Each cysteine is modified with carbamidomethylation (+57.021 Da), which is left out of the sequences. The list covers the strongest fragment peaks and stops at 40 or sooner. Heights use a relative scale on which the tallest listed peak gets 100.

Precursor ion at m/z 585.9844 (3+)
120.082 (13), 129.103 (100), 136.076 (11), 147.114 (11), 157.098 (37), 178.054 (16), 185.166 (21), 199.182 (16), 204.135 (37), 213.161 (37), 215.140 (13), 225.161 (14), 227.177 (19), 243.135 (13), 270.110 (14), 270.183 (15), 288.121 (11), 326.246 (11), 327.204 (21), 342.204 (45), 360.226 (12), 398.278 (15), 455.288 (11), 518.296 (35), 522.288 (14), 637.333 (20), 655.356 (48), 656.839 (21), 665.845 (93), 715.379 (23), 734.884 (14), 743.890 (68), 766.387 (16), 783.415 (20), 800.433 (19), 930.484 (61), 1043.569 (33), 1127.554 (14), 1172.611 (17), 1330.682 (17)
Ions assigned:
y1 +K	147.114
y2 +G	204.135
y4 +GV	360.226
y6 +GT	518.296
y7 +H	655.356
y8 +Q	783.415
y9 +F	930.484
y10 +L	1043.569
y10 2+	522.288
y11 +E	1172.611
y12 2+ +T	637.333
y13 +G	1330.682
y13 2+	665.845
y14 2+ +V	715.379
y15 2+ +G	743.890
y16 2+ +L	800.433
b2 +GV	157.098
b3 +L	270.183
b4 +G	327.204
y8-NH3	766.387
y13-H2O 2+	656.839
y15-H2O 2+	734.884
a2	129.103
internal VL-CO	185.166
internal VL	213.161
internal EL-CO	215.140
internal EL	243.135
internal GTE-H2O	270.110
internal GTE	288.121
Imm-F	120.082
Ranked matches:
1. GVLGVGTELFQHGTGVGK (prob. 0.99)
Modifications: none | Backbone bonds with an ion: 14 of 17 | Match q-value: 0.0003 | Residues the ladder does not order: G1-V2, G13-T14, G15-V16

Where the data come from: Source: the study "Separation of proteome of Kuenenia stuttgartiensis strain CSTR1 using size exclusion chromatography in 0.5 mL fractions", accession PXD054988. Material from Candidatus Kuenenia stuttgartensis was analysed. Cell extract of the anammox bacterium Kuenenia stuttgartiensis strain CSTR1 was separated by size exclusion chromatography into 0.5 mL fractions. Each fraction and the crude extract were analysed by shotgun proteomics to map protein elution profiles. The sample: run type: fraction series; strain: CSTR1; material: cell extract; extract: size exclusion fraction F3 (0.5 mL); fraction: F3. Digestion enzyme: trypsin. Fragment spectra were generated by HCD and measured on Orbitrap Fusion.